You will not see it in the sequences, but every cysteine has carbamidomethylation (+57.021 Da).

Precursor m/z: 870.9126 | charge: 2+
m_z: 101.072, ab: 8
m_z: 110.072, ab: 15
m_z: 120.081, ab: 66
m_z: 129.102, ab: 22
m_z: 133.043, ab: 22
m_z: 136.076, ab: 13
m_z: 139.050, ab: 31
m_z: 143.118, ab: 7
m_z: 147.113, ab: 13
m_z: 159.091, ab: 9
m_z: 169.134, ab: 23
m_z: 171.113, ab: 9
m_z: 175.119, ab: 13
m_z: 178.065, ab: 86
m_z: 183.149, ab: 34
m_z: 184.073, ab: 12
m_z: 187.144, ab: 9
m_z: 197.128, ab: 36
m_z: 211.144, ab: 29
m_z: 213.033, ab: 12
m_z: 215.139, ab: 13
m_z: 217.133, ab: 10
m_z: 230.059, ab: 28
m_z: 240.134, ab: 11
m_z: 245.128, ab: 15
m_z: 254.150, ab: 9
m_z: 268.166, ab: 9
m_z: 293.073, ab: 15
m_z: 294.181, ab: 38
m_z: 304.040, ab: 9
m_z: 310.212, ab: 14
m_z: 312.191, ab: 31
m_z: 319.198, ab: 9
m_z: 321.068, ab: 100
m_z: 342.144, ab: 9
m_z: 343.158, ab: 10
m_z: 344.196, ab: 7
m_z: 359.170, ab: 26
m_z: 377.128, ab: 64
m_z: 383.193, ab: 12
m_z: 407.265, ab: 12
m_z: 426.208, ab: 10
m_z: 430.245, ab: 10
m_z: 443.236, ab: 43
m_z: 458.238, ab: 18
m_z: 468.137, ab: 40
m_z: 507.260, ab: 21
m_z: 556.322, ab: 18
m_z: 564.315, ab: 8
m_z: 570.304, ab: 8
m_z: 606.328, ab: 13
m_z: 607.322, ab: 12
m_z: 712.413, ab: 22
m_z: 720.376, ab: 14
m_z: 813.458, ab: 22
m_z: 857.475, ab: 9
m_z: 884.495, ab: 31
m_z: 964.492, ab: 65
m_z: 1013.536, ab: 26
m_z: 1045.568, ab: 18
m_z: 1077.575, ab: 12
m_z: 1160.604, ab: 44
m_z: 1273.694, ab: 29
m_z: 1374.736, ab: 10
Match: CCFPVLPFNVGMTAK (0.99)
Chemical formula: C78H121N19O20S3 | Intensity explained: 36% | Bonds covered: 9 of 14 | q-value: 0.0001 | Protein match: Thioesterase (NCU09895, Q7S204)
Interpreted peaks:
321.068 b2
120.081 Imm-F
964.492 y9
468.137 b3
1273.694 y12
359.170 int PFN
129.102 y1-H2O
133.043 a1
507.260 y5
458.238 int PFNV
293.073 a2
310.212 int PVL
720.376 y7
606.328 y6
147.113 y1
1077.575 y10
407.265 int PVLP
319.198 y3
344.196 int FPV

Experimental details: Species: Neurospora crassa. The sample: strain: FGSC 2489; genotype: wild type; medium: Vogel's salts, pre-grown on 2% sucrose; treatment: glucomannodextrins; dose: 2 mM; time: 2 minute. Digestion enzyme: trypsin. Analysis was carried out on Q Exactive.